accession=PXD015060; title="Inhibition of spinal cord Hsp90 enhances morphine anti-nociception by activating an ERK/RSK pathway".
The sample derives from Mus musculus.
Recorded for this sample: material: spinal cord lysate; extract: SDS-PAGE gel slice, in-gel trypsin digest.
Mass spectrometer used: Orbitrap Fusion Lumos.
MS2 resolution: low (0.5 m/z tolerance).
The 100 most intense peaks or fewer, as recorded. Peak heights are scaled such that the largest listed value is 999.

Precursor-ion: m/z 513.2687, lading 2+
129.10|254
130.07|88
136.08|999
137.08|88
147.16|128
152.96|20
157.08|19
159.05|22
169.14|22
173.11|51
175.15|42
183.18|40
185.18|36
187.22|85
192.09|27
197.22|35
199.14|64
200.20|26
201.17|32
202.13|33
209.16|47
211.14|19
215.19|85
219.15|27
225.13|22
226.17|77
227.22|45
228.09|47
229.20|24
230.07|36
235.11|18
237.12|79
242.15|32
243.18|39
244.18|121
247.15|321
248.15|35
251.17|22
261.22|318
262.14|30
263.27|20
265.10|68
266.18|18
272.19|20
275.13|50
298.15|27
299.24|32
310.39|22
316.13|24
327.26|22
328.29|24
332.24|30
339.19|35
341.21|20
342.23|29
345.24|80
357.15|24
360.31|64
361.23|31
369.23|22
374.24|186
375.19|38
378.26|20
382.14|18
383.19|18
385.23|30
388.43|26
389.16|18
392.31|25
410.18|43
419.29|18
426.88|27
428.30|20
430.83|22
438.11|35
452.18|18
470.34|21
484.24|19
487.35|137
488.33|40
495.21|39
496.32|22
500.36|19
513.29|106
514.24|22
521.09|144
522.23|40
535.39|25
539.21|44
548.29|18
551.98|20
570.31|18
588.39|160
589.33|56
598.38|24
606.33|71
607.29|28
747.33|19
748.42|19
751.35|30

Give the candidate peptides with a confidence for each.
(-17.03)-QYYTLLNK [almost certain, 99%]

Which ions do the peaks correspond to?
129.10 y1-H2O; 136.08 immonium Y; 147.16 y1; 243.18 y2-H2O; 244.18 y2-NH3 or y4^2+; 247.15 a2; 261.22 y2; 275.13 b2; 374.24 y3; 375.19 y3 iso1; 410.18 a3; 438.11 b3; 470.34 y4-NH3; 487.35 y4; 488.33 y4 iso1; 539.21 b4; 588.39 y5; 589.33 y5 iso1

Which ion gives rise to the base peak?
The signal at m/z 136.08 corresponds to immonium Y, namely the immonium ion of tyrosine.